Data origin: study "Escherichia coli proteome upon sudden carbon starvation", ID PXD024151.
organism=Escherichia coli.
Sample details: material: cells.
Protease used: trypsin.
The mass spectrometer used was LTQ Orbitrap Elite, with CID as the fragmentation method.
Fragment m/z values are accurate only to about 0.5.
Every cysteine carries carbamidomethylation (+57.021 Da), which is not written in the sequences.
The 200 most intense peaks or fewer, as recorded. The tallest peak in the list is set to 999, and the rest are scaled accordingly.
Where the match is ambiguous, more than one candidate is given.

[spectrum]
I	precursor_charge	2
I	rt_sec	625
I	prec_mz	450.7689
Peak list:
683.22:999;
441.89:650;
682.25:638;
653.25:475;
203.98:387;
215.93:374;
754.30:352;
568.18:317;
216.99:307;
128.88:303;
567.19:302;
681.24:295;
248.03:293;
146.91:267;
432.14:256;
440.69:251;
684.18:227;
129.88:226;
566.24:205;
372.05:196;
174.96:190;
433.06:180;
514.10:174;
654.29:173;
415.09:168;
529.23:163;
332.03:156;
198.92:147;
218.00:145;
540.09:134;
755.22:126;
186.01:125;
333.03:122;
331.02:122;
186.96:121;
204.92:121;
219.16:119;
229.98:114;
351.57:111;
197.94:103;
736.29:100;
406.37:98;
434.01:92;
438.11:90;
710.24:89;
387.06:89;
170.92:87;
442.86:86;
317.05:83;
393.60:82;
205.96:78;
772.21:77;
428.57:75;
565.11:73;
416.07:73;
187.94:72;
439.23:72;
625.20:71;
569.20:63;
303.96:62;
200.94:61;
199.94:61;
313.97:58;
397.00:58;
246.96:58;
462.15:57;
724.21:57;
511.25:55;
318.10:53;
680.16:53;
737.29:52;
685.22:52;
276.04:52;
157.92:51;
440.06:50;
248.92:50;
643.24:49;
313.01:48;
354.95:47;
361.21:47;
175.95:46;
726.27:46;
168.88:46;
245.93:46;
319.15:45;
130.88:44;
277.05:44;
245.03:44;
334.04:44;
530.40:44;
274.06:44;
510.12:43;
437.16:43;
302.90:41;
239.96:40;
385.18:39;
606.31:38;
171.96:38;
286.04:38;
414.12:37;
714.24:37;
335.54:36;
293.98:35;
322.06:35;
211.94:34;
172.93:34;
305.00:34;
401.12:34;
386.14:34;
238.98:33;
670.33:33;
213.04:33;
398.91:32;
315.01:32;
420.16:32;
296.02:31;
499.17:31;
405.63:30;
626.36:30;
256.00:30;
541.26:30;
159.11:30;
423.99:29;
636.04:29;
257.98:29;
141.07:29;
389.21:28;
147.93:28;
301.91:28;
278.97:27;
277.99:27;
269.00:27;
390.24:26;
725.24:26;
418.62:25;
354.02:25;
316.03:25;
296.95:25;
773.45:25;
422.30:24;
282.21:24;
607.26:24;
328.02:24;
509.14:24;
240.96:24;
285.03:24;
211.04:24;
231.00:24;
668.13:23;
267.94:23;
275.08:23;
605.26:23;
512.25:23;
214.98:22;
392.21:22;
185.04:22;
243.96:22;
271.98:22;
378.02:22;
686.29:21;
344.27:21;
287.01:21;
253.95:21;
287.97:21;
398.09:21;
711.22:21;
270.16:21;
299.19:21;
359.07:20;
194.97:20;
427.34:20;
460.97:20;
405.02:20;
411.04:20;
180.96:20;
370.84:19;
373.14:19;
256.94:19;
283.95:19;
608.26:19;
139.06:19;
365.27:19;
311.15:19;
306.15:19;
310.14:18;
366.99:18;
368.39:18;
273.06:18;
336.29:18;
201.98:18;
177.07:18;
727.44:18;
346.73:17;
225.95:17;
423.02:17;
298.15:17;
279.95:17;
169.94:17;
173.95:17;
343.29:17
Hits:
  NTRPALTK, secure
Modifications: none; Molecular formula: C38H69N13O12; Precursor mass error: +4.9 ppm; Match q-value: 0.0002; Protein's organism: Escherichia coli; Observed mass: 899.523 Da; Order not shown by the fragments: none
Assignments:
441.89 p-H2O++
653.25 b6
215.93 b2
754.30 b7
248.03 y2
146.91 y1
432.14 y4
372.05 b3
654.29 b6 M+1
415.09 y4-NH3
529.23 y5
198.92 b2-NH3
540.09 b5
755.22 b7 M+1
229.98 y2-H2O
197.94 b2-H2O
736.29 b7-H2O
393.60 y7++
361.21 y3
530.40 y5 M+1
541.26 b5 M+1
354.02 b3-H2O
373.14 b3 M+1